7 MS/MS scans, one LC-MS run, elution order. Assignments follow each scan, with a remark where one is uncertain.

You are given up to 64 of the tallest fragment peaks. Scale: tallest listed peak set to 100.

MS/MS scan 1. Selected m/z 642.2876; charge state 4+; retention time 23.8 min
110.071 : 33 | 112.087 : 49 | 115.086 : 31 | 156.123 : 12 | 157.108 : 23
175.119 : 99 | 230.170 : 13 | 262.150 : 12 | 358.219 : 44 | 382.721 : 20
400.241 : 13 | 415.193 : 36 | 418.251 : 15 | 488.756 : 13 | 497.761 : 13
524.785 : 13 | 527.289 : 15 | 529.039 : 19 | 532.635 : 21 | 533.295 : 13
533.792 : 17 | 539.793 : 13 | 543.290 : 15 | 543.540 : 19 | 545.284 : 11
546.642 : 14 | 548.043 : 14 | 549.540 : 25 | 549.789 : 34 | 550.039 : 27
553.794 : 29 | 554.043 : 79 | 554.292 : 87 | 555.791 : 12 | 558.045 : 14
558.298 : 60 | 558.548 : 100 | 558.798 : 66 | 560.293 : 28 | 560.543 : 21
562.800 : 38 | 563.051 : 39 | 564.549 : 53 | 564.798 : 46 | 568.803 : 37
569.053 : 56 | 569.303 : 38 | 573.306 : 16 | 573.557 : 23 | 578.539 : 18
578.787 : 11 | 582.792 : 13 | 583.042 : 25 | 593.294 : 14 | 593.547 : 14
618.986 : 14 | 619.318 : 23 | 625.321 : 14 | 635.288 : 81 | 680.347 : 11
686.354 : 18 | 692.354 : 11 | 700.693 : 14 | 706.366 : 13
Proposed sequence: unknown

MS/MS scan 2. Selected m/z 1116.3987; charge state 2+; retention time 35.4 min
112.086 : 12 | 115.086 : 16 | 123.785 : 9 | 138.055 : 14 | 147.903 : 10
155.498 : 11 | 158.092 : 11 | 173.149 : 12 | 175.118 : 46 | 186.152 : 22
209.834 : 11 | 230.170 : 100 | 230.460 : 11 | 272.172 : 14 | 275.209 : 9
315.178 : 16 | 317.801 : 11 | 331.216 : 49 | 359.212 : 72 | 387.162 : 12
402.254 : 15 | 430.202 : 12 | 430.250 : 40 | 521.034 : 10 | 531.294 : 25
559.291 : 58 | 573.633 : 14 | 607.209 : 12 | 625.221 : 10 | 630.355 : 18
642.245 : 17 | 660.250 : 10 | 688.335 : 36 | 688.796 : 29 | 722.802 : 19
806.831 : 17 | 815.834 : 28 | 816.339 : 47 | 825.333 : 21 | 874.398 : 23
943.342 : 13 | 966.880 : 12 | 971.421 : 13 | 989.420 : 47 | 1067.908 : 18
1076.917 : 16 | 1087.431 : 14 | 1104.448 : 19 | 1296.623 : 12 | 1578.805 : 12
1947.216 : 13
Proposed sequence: no peptide assigned

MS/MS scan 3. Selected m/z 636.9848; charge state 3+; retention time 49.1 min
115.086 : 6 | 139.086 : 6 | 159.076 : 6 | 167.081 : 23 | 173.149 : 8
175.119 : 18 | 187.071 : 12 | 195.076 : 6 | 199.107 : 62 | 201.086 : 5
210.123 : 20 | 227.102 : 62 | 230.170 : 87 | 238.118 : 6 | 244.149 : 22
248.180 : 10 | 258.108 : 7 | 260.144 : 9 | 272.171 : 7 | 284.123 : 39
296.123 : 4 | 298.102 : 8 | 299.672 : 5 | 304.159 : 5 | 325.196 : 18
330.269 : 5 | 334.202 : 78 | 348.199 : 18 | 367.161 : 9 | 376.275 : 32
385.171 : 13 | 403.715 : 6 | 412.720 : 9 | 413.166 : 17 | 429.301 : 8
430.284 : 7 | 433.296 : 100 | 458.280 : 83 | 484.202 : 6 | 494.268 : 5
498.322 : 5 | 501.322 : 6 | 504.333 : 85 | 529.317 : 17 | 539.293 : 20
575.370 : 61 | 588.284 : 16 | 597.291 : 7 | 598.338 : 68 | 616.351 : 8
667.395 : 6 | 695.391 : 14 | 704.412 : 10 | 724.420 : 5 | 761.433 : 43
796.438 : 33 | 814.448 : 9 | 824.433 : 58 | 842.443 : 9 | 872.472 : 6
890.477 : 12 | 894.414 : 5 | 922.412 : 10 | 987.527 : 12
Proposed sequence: no confident match

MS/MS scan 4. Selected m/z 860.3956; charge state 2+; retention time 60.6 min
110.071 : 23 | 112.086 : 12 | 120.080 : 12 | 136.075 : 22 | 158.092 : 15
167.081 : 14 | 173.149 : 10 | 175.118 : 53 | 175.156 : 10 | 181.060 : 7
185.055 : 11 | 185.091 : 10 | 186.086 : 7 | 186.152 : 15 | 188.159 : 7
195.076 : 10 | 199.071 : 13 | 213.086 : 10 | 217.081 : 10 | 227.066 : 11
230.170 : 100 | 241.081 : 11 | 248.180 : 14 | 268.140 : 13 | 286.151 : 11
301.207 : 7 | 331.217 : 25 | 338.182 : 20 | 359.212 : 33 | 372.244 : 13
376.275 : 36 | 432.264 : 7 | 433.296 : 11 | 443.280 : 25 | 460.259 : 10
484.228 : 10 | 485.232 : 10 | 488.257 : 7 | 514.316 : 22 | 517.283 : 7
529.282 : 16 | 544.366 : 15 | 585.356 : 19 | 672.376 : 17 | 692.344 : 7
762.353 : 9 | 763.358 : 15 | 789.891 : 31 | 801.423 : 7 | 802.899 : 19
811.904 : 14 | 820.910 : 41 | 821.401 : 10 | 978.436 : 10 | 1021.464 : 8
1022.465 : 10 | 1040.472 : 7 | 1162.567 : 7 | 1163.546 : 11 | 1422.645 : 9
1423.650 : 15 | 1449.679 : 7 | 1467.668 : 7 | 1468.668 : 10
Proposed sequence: [TMT6plex]-ETS[Phospho]YEEALANQR
Conf.: high
Alternatives: n/a
Peak annotations: 175.118 -> y1; 488.257 -> y4; 672.376 -> y6; 801.423 -> y7; 359.212 -> b1; 460.259 -> b2; 158.092 -> y1-NH3; 286.151 -> y2-NH3; 529.282 -> b3-H3PO4; 692.344 -> b4-H3PO4; 1021.464 -> b7-H3PO4; 331.217 -> a1; 432.264 -> a2; 112.086 -> Imm-R-NH3; 136.075 -> Imm-Y; 230.170 -> tag ion; 1022.465 -> b7-H3PO4 iso1

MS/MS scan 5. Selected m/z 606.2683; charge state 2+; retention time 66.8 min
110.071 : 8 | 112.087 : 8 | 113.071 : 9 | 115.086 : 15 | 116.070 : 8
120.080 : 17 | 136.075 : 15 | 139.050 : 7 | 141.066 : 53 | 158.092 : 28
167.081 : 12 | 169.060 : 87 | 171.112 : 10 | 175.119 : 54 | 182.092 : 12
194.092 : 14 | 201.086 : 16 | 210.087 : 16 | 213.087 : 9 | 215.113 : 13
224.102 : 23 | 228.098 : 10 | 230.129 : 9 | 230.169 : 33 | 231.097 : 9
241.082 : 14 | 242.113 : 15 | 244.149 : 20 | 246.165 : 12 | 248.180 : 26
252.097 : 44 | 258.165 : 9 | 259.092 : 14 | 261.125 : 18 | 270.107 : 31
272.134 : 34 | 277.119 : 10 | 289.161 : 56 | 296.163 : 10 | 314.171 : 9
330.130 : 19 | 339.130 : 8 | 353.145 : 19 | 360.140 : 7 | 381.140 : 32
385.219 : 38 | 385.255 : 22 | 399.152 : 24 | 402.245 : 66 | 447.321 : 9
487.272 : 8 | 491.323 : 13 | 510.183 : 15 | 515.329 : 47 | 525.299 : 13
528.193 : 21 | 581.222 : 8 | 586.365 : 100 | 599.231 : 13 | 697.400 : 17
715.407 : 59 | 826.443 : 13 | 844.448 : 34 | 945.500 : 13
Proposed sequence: [Acetyl]-S[Phospho]GTEEAILGGR
Conf.: high
Alternatives: [Acetyl]-SGT[Phospho]EEAILGGR - very low
Peak annotations under the best match: 175.119 -> y1; 289.161 -> y3; 402.245 -> y4; 515.329 -> y5; 258.165 -> y5²⁺; 586.365 -> y6; 715.407 -> y7; 844.448 -> y8; 945.500 -> y9; 158.092 -> y1-NH3; 215.113 -> y2-NH3; 272.134 -> y3-NH3; 385.219 -> y4-NH3; 697.400 -> y7-H2O; 826.443 -> y8-H2O; 169.060 -> b2-H3PO4; 270.107 -> b3-H3PO4; 399.152 -> b4-H3PO4; 528.193 -> b5-H3PO4; 599.231 -> b6-H3PO4; 171.112 -> internal LG; 201.086 -> internal EA; 213.087 -> internal TE-H2O; 231.097 -> internal TE; 241.082 -> internal EE-H2O; 259.092 -> internal EE; 314.171 -> internal EAI; 330.130 -> internal EEA; 360.140 -> internal TEE; 112.087 -> Imm-R-NH3

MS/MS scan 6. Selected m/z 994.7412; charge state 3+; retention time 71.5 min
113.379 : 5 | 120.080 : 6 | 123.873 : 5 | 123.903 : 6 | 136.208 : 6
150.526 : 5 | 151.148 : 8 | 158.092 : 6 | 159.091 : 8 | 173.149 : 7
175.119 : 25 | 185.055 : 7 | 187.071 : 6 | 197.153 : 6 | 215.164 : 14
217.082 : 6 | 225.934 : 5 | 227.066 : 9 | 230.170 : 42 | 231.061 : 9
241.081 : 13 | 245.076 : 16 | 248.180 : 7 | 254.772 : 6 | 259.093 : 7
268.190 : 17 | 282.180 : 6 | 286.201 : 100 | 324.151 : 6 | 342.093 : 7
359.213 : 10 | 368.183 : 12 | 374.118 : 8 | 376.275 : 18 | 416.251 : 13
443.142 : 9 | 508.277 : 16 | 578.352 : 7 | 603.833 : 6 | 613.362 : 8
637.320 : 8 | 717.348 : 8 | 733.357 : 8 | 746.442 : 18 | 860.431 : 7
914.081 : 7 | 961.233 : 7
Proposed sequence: none found

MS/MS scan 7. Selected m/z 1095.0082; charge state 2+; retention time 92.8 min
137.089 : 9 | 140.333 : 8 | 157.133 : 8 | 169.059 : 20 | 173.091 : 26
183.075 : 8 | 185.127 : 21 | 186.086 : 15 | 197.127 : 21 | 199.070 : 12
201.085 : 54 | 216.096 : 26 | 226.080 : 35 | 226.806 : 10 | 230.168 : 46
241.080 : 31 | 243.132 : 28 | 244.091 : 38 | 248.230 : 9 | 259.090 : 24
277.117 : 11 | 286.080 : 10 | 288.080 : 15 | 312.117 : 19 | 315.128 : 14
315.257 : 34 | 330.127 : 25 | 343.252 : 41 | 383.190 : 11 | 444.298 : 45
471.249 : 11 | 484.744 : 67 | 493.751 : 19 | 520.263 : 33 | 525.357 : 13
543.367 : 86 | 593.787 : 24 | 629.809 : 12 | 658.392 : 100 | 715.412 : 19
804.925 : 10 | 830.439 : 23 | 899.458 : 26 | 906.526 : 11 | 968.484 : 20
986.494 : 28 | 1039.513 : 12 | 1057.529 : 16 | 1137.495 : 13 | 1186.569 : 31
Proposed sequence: no peptide assigned

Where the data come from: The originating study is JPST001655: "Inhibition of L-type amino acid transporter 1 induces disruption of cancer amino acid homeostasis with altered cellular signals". Organism of origin: Homo sapiens. Tryptic phosphopeptides enriched by Fe(III)-IMAC, TMT 10-plex labeled, mixed, high pH C18 fractionated; nano LC-MS/MS on Q Exactive, MS2-based TMT quantitation. Sample details: material: biliary tract cancer cells; strain: KKU-100; time: 15 min; extract: Fe(III)-IMAC phosphopeptide enrichment. Digested with trypsin. The mass spectrometer was Q Exactive.